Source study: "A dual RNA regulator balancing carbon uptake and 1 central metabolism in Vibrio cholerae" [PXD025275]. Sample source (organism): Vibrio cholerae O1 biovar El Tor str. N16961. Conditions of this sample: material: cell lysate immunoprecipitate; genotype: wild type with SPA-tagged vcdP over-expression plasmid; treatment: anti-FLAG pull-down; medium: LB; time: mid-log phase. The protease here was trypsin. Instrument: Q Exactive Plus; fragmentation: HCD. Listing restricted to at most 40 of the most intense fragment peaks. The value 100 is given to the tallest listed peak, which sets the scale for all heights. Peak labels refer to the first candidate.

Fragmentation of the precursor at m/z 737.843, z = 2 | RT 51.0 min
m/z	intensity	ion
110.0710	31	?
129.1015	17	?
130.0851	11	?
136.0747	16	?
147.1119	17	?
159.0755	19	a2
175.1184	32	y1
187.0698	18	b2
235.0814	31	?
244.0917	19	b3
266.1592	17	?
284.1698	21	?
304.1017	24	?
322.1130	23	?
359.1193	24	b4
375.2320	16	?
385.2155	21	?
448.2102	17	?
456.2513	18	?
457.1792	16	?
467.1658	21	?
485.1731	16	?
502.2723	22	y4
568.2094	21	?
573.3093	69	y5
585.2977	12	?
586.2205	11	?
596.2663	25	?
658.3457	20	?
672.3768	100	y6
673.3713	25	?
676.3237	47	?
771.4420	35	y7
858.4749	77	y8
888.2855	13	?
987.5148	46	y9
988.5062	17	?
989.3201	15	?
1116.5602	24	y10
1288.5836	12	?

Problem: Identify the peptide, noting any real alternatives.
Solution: N(+0.98)AGDEESVVANNVR
Confidence in the match: very high, 98%

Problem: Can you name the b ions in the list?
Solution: b2, b3 and b4.

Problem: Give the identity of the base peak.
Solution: m/z 672.3768 is labelled y6, which refers to the last 6 residues (VANNVR), charge 1+.

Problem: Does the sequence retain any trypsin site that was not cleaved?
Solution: None were missed.